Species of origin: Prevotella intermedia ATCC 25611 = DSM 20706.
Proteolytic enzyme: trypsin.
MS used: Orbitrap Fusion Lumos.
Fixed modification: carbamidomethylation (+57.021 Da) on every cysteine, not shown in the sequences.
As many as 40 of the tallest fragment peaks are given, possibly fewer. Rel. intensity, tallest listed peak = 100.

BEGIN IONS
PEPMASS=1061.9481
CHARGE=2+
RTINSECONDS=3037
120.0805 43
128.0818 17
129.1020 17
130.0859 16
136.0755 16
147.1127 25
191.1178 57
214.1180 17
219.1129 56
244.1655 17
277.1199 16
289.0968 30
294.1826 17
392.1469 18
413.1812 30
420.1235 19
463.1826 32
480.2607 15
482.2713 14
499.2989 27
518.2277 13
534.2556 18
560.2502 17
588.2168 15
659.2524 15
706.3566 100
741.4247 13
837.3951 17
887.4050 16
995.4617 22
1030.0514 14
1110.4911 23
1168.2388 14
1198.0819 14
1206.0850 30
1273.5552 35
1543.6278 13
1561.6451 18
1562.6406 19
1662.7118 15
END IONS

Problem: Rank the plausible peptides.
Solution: AFEDVCQYDGTMPEWFK - 0.99

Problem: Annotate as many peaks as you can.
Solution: {"120.08": "imm. F", "129.10": "y1-H2O", "130.09": "y1-NH3", "136.08": "imm. Y", "147.11": "y1", "191.12": "a2", "219.11": "b2", "277.12": "int. FE", "289.10": "int. CQ", "294.18": "y2", "392.15": "int. FED", "413.18": "int. PEW", "463.18": "b4", "480.26": "y3", "560.25": "int. PEWF", "706.36": "y5", "837.40": "y6", "995.46": "y8", "1110.49": "y9", "1273.56": "y10", "1543.63": "y12-H2O", "1561.65": "y12", "1562.64": "y12 isotope"}

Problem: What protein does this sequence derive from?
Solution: Nitroreductase (CUC04_02240, A0A2G9IF04), residues 143 to 159 (other genes whose proteins hold it: 2).

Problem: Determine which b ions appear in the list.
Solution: b2 and b4.

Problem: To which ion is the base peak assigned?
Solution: What appears at m/z 706.3566 is y5, namely the last 5 residues (PEWFK), charge 1+.

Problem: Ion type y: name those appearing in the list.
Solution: y1, y2, y3, y5, y6, y8, y9, y10 and y12.